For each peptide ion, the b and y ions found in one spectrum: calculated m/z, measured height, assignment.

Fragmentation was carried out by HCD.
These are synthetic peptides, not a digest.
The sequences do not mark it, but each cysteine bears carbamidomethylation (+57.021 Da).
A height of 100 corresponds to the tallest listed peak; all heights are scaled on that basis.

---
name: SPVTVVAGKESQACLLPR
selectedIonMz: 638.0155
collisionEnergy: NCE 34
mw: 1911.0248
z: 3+
ms2:
- [175.1190, 71.0, "y1"]
- [185.0921, 96.0, "b2"]
- [272.1717, 70.0, "y2"]
- [284.1605, 49.0, "b3"]
- [385.2082, 27.0, "b4"]
- [385.2558, 21.0, "y3"]
- [484.2766, 13.0, "b5"]
- [498.3398, 16.0, "y4"]
- [601.3215, 35.0, "y10++"]
- [629.8323, 61.0, "y11++"]
- [658.3705, 45.0, "y5"]
- [665.3508, 81.0, "y12++"]
- [714.8850, 85.0, "y13++"]
- [729.4076, 65.0, "y6"]
- [764.4193, 43.0, "y14++"]
- [814.9431, 87.0, "y15++"]
- [857.4662, 39.0, "y7"]
- [864.4773, 26.0, "y16++"]
- [944.4982, 91.0, "y8"]
- [1073.5408, 100.0, "y9"]
- [1258.6572, 41.0, "y11"]
- [1329.6943, 33.0, "y12"]

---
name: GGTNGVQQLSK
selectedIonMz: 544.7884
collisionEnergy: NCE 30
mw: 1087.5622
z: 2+
ms2:
- [147.1128, 58.0, "y1"]
- [216.0979, 29.0, "b3"]
- [234.1448, 67.0, "y2"]
- [347.2289, 30.0, "y3"]
- [437.2431, 5.0, "y8++"]
- [475.2875, 29.0, "y4"]
- [487.7669, 16.0, "y9++"]
- [603.3461, 86.0, "y5"]
- [702.4145, 32.0, "y6"]
- [759.4359, 100.0, "y7"]
- [873.4789, 39.0, "y8"]
- [942.4639, 6.0, "b10"]

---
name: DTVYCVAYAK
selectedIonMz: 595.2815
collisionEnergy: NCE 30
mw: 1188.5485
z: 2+
ms2:
- [147.1128, 15.0, "y1"]
- [217.0819, 29.0, "b2"]
- [218.1499, 6.0, "y2"]
- [316.1503, 10.0, "b3"]
- [381.2133, 18.0, "y3"]
- [437.7100, 9.0, "y7++"]
- [452.2504, 17.0, "y4"]
- [551.3188, 18.0, "y5"]
- [711.3494, 49.0, "y6"]
- [874.4128, 100.0, "y7"]
- [973.4811, 25.0, "y8"]

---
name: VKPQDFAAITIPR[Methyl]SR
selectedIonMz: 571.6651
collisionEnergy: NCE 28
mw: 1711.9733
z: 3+
ms2:
- [228.1707, 5.0, "b2"]
- [499.8089, 2.0, "y9++"]
- [529.3205, 1.0, "y4"]
- [573.3431, 6.0, "y10++"]
- [630.8566, 10.0, "y11++"]
- [694.8859, 7.0, "y12++"]
- [743.4122, 100.0, "y13++"]

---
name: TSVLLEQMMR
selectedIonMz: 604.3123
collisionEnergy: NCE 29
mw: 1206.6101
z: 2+
ms2:
- [175.1190, 10.0, "y1"]
- [189.0870, 23.0, "b2"]
- [288.1554, 32.0, "b3"]
- [306.1594, 7.0, "y2"]
- [401.2395, 16.0, "b4"]
- [404.1962, 2.0, "y6++"]
- [437.1999, 9.0, "y3"]
- [460.7383, 2.0, "y7++"]
- [510.2725, 3.0, "y8++"]
- [565.2585, 26.0, "y4"]
- [694.3011, 77.0, "y5"]
- [771.4247, 2.0, "b7"]
- [807.3851, 100.0, "y6"]
- [902.4652, 2.0, "b8"]
- [920.4692, 86.0, "y7"]
- [1019.5377, 26.0, "y8"]

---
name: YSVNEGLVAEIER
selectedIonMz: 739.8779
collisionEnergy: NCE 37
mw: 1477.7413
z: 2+
ms2:
- [175.1190, 36.0, "y1"]
- [251.1026, 33.0, "b2"]
- [304.1616, 12.0, "y2"]
- [350.1711, 2.0, "b3"]
- [417.2456, 24.0, "y3"]
- [464.2140, 2.0, "b4"]
- [546.2882, 14.0, "y4"]
- [593.2566, 3.0, "b5"]
- [617.3253, 62.0, "y5"]
- [716.3937, 68.0, "y6"]
- [829.4778, 22.0, "y7"]
- [886.4993, 100.0, "y8"]
- [1015.5419, 40.0, "y9"]
- [1129.5848, 65.0, "y10"]
- [1228.6532, 14.0, "y11"]
- [1315.6852, 10.0, "y12"]

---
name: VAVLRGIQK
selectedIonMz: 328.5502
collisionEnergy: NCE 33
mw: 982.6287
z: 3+
ms2:
- [147.1128, 100.0, "y1"]
- [171.1128, 82.0, "b2"]
- [270.1868, 14.0, "b5++"]
- [275.1714, 13.0, "y2"]
- [301.1927, 1.0, "y5++"]
- [357.7347, 17.0, "y6++"]
- [407.2689, 34.0, "y7++"]
- [442.7874, 35.0, "y8++"]
- [445.2769, 13.0, "y4"]
- [539.3664, 58.0, "b5"]
- [596.3879, 2.0, "b6"]
- [601.3780, 24.0, "y5"]
- [714.4621, 99.0, "y6"]
- [813.5305, 13.0, "y7"]

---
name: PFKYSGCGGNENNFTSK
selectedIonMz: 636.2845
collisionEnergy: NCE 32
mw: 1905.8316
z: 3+
ms2:
- [147.1128, 39.0, "y1"]
- [234.1448, 98.0, "y2"]
- [245.1284, 39.0, "b2"]
- [335.1925, 95.0, "y3"]
- [340.6738, 2.0, "b6++"]
- [373.2234, 28.0, "b3"]
- [420.1983, 4.0, "y7++"]
- [420.6891, 15.0, "b7++"]
- [449.1998, 9.0, "b8++"]
- [477.2198, 11.0, "y8++"]
- [477.7105, 11.0, "b9++"]
- [482.2609, 49.0, "y4"]
- [505.7305, 2.0, "y9++"]
- [534.2413, 5.0, "y10++"]
- [534.7320, 30.0, "b10++"]
- [536.2867, 20.0, "b4"]
- [596.3038, 51.0, "y5"]
- [599.2533, 25.0, "b11++"]
- [614.2566, 10.0, "y11++"]
- [623.3188, 13.0, "b5"]
- [642.7673, 5.0, "y12++"]
- [656.2748, 15.0, "b12++"]
- [680.3402, 16.0, "b6"]
- [686.2833, 2.0, "y13++"]
- [710.3468, 100.0, "y6"]
- [713.2962, 19.0, "b13++"]
- [767.8150, 5.0, "y14++"]
- [786.8304, 6.0, "b14++"]
- [831.8625, 50.0, "y15++"]
- [837.3543, 4.0, "b15++"]
- [839.3893, 76.0, "y7"]
- [840.3709, 43.0, "b7"]
- [897.3923, 30.0, "b8"]
- [905.3967, 58.0, "y16++"]
- [953.4323, 40.0, "y8"]
- [954.4138, 36.0, "b9"]
- [1010.4537, 28.0, "y9"]
- [1067.4752, 53.0, "y10"]
- [1068.4568, 35.0, "b10"]
- [1197.4994, 6.0, "b11"]
- [1227.5059, 2.0, "y11"]
- [1284.5273, 6.0, "y12"]
- [1371.5593, 7.0, "y13"]
- [1534.6227, 4.0, "y14"]